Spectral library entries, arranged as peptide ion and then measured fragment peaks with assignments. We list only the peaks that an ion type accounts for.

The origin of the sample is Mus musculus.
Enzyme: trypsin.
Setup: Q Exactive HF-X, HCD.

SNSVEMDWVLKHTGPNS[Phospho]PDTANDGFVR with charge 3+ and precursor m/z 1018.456
229.118 4 = VE internal
261.120 5 = a3
271.104 47 = b3-H2O
289.114 41 = b3
370.172 35 = b4-H2O
371.158 8 = b4-NH3
388.183 10 = b4
401.180 4 = DWV internal
478.277 57 = y4
499.213 11 = b5-H2O
500.199 7 = b5-NH3
517.224 15 = b5
593.302 4 = y5
630.254 4 = b6-H2O
686.315 6 = y13-H3PO4++
690.330 3 = y6-NH3
707.347 11 = y6
735.308 8 = y13++
763.291 8 = b7
763.812 8 = y14++
778.384 13 = y7
833.885 14 = y16-H3PO4++
879.430 41 = y8
882.867 13 = y16++
897.932 12 = y17-H3PO4++
898.428 18 = b16++
932.937 26 = b17-H3PO4++
985.793 40 = prec-H3PO4+++
1091.511 100 = y10
1146.042 14 = y20++
1154.559 17 = y21-H3PO4++
1160.534 16 = y11-H3PO4
1220.087 21 = y22-H3PO4++
1284.601 28 = y23-H3PO4++
1325.090 11 = y23-NH3++
1333.599 13 = y23++
1408.666 15 = b12-H2O
1428.647 12 = y14-H3PO4
1469.621 6 = y13
1526.620 7 = y14
1529.693 12 = y15-H3PO4
1627.689 7 = y15
1666.742 7 = y16-H3PO4
1764.720 5 = y16
Posterior probability: 99%